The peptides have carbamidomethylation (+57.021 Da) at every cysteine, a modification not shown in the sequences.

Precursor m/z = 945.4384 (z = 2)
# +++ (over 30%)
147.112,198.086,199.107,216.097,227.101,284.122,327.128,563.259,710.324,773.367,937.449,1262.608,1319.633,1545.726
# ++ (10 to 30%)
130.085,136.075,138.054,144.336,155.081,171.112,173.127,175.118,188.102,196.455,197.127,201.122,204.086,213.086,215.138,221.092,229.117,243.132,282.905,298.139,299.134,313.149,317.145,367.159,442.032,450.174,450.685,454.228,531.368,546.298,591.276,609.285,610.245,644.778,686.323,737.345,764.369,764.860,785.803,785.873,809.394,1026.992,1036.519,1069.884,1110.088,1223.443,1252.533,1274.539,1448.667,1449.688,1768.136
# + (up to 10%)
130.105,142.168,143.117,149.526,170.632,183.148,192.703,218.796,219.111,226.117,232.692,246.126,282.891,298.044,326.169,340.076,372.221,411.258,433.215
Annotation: y1 175.118 | y3 450.174 | y4 563.259 | y5 710.324 | y6 809.394 | y7 937.449 | y8 1036.519 | y10 1262.608 | y11 1319.633 | y12 1448.667 | y13 1545.726 | y13++ 773.367 | b3 216.097 | y13-H2O++ 764.369 | y13-NH3++ 764.860 | b3-H2O 198.086 | b4-H2O 327.128 | b7-H2O 610.245 | a3 188.102 | GP internal 155.081 | EP-CO internal 199.107 | EV-CO internal 201.122 | EP internal 227.101 | EV internal 229.117 | PEG internal 284.122 | PEV internal 326.169 | PEVQ internal 454.228 | PEGPEV internal 609.285
Putative peptide: GGTEPEGPEVQVFLCDR (prob. 99%)
Modifications: only the fixed ones
Molecular formula: C80H124N22O29S
Error: -0.1 ppm
Matched intensity: 55%
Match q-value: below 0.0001
Neutral mass: 1888.862 Da

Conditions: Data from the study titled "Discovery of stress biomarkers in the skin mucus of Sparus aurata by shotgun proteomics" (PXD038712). Species: Sparus aurata. Recorded for this sample: material: skin mucus; treatment: hypoxia. The peptides come from proteins digested with trypsin. MS used: Q Exactive.